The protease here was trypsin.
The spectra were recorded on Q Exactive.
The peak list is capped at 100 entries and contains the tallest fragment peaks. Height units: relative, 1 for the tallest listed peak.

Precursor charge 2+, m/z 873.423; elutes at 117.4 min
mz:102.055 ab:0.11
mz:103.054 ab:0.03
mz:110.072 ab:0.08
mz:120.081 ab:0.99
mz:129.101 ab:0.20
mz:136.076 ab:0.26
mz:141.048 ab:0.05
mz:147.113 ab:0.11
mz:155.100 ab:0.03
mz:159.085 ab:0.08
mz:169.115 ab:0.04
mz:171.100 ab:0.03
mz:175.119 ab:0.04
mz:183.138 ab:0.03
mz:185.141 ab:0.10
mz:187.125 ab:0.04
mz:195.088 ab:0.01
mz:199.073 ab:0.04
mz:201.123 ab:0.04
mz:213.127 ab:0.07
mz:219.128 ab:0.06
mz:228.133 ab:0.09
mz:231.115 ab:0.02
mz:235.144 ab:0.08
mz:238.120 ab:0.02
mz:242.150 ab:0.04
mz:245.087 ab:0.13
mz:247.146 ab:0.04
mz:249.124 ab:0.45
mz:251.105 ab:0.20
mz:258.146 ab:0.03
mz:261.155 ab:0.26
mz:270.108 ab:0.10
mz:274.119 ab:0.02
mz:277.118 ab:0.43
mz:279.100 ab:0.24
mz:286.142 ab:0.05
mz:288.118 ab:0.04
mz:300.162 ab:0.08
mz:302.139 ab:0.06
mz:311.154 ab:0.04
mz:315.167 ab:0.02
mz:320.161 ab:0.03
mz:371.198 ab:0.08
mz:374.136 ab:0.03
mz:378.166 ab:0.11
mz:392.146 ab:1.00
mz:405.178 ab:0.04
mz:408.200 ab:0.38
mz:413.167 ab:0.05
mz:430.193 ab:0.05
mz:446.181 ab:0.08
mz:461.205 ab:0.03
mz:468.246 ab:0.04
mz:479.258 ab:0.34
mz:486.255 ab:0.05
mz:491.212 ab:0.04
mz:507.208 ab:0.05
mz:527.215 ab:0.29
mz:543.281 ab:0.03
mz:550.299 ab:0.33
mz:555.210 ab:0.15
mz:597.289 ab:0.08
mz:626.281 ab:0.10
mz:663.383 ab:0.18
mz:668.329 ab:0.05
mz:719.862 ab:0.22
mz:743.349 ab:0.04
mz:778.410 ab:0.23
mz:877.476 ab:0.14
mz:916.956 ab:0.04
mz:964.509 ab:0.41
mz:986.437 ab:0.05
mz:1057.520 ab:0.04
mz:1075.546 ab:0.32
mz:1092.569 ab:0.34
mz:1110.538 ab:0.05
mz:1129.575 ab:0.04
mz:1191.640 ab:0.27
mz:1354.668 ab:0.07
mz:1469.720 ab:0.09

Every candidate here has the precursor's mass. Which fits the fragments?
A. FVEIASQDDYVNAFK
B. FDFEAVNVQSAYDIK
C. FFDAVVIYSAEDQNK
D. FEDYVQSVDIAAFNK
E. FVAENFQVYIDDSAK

Choice D (FEDYVQSVDIAAFNK).

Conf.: 99%
Fragment ions:
- 102.06: imm(E)
- 120.08: imm(F)
- 129.10: y1-H2O
- 136.08: imm(Y)
- 147.11: y1
- 228.13: internal VQ
- 249.12: a2
- 261.16: y2
- 277.12: b2
- 279.10: internal DY
- 315.17: internal VQS
- 374.14: b3-H2O
- 378.17: internal DYV
- 392.15: b3
- 430.19: internal QSVD
- 479.26: y4
- 507.21: internal EDYV
- 527.22: a4
- 550.30: y5
- 555.21: b4
- 663.38: y6
- 778.41: y7
- 877.48: y8
- 964.51: y9
- 1075.55: y10-NH3
- 1092.57: y10
- 1191.64: y11
- 1469.72: y13